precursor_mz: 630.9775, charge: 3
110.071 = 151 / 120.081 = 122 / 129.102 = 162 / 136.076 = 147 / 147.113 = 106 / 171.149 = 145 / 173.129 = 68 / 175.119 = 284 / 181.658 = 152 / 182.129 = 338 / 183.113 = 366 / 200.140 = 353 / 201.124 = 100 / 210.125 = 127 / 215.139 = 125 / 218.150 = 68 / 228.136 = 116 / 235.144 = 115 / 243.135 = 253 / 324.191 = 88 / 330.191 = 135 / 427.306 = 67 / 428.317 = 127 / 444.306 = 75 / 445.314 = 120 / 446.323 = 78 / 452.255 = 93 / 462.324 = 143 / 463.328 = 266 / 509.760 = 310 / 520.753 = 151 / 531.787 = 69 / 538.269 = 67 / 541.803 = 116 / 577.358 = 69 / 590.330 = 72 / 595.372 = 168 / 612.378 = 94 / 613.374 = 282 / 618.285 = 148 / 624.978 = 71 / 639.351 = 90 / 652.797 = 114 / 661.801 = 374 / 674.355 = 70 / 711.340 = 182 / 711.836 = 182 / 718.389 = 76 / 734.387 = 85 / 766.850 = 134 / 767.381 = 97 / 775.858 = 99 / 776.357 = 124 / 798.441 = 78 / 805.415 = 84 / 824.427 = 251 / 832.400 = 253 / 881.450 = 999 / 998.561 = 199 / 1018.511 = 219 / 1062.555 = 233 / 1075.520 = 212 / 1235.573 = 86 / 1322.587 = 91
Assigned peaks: 175.119 [y1], 639.351 [y5], 824.427 [y8], 881.450 [y9], 1018.511 [y10], 509.760 [y10 2+], 538.269 [y11 2+], 1235.573 [y12], 618.285 [y12 2+], 1322.587 [y13], 661.801 [y13 2+], 711.340 [y14 2+], 775.858 [y15 2+], 832.400 [y16 2+], 228.136 [b2], 652.797 [y13-H2O 2+], 766.850 [y15-H2O 2+], 210.125 [b2-H2O], 324.191 [b3-NH3], 452.255 [b4-H2O], 200.140 [a2], 624.978 [parent-H2O 3+], 215.139 [int LT], 243.135 [int LE], 110.071 [H immonium], 136.076 [Y immonium], 711.836 [y14 2+ M+1], 776.357 [y15 2+ M+1]
Putative IDs:
* QVLEVSC[+57.0215]GHGGGASYLTR 99%
PTMs: carbamidomethylation on C7; Chemical formula: C79H127N25O27S; Theoretical neutral mass: 1889.9054 Da; Error: +2.8 ppm; Explained intensity: 53%; Protein: Phthiotriol/phenolphthiotriol dimycocerosates methyltransferase (Rv2952, P9WIN3); Protein's organism: Mycobacterium tuberculosis; Residues the ladder does not order: Q1-V2, G11-A13, S14-T17

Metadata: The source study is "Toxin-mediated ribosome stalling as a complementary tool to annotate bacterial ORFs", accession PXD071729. Organism: Mycobacterium tuberculosis H37Rv. Protein digestion was performed with trypsin. Instrument used: Orbitrap Eclipse.